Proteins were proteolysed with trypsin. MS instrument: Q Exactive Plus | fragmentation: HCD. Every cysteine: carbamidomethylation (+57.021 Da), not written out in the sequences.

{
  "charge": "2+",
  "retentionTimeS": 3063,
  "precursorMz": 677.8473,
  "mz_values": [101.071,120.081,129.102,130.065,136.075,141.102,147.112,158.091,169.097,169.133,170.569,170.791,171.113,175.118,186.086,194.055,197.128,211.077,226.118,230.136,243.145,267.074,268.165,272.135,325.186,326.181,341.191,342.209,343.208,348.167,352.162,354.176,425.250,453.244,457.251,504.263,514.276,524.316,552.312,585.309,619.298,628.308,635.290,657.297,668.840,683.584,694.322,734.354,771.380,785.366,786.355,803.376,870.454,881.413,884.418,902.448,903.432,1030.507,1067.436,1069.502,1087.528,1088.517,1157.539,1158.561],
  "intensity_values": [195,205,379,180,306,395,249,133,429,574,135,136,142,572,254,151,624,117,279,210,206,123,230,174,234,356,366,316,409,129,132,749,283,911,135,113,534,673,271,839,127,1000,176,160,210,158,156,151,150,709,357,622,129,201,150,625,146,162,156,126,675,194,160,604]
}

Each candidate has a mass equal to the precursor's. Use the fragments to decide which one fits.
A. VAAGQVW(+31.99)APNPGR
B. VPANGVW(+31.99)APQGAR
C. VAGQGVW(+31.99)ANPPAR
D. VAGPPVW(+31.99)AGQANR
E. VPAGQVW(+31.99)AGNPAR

Which one? E, VPAGQVW(+31.99)AGNPAR. Matching b and y ions: 3 for A, 6 for B, 4 for C, 5 for D and 16 for E.

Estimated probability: 90%
Fragment ions:
628.308: y12(2+)
453.244: b5
585.309: y6
354.176: internal PAGQ
1087.528: y10
524.316: a6
902.448: y8
197.128: b2
803.376: y7
1158.561: y11
169.133: a2
175.118: y1
514.276: y5
169.097: internal PA
343.208: y3
141.102: internal PA-CO
786.355: y7-NH3
326.181: y3-NH3
425.250: a5
226.118: internal PAG
552.312: b6
186.086: internal GQ
325.186: b4
268.165: b3
668.840: precursor-H2O(2+)
881.413: b9-NH3
101.071: Imm-Q
1030.507: y9
457.251: y4
158.091: y1-NH3